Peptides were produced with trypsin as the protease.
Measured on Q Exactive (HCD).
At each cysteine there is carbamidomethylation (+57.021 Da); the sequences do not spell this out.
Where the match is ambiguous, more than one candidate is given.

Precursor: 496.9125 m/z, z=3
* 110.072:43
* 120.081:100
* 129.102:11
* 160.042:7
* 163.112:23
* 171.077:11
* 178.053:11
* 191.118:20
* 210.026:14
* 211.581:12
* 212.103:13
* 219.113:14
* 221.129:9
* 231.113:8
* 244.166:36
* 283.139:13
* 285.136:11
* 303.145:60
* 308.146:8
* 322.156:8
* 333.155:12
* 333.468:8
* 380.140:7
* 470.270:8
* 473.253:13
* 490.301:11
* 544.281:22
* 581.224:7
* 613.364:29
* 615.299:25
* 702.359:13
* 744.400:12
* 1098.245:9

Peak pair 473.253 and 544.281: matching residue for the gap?
The gap equals 71.028 and corresponds to alanine (A), which has a residue mass of 71.037.

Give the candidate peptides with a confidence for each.
* FANPNAATSAAGIHF - near certain

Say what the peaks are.
imm(H) (110.07), imm(F) (120.08), a2 (191.12), NP internal (212.10), b2 (219.11), ANP internal (283.14), y2-H2O (285.14), y2 (303.15), b3 (333.16), y4 (473.25), y5 (544.28), b6 (615.30), y7 (702.36)

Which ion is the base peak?
The identity of the m/z 120.081 peak is imm(F): the immonium ion of phenylalanine.